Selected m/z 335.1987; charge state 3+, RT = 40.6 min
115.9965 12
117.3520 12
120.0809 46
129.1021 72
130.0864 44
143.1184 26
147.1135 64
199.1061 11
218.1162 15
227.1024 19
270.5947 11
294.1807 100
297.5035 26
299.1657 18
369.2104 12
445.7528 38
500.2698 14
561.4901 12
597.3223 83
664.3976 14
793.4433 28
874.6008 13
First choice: KIEEPLFK
Match confidence: 99%
Chemical formula: C48H78N10O13; Mass error: -0.7 ppm; Bonds covered: 4 of 7; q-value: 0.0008; Protein: Serine/threonine-protein phosphatase 2A 56 kDa regulatory subunit alpha isoform (PPP2R5A, Q15172); Organism: Homo sapiens; Observed mass: 1002.574 Da; Order not fixed by the main ion series: K1-E4
Matched peaks: y1 (147.1135) | y2 (294.1807) | b4 (500.2698) | b5 (597.3223) | b5++ (299.1657) | y1-H2O (129.1021) | y1-NH3 (130.0864) | internal EP-CO (199.1061) | internal EP (227.1024) | F immonium (120.0809)

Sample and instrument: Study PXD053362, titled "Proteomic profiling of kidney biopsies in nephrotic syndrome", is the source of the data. Sample from Homo sapiens. Kidney biopsies from children and adults with idiopathic nephrotic syndrome, classified as minimal change disease or focal segmental glomerulosclerosis across three age groups, were laser-microdissected into glomeruli and tubulointerstitium and analysed by label-free proteomics. The aim was to find proteomic patterns related to histological pattern and age. Conditions of this sample: material: laser-microdissected kidney biopsy tissue (FFPE); clinical group: idiopathic nephrotic syndrome. The proteins had been digested by trypsin. For these measurements the instrument was Orbitrap Exploris 480 and fragmentation was done by HCD.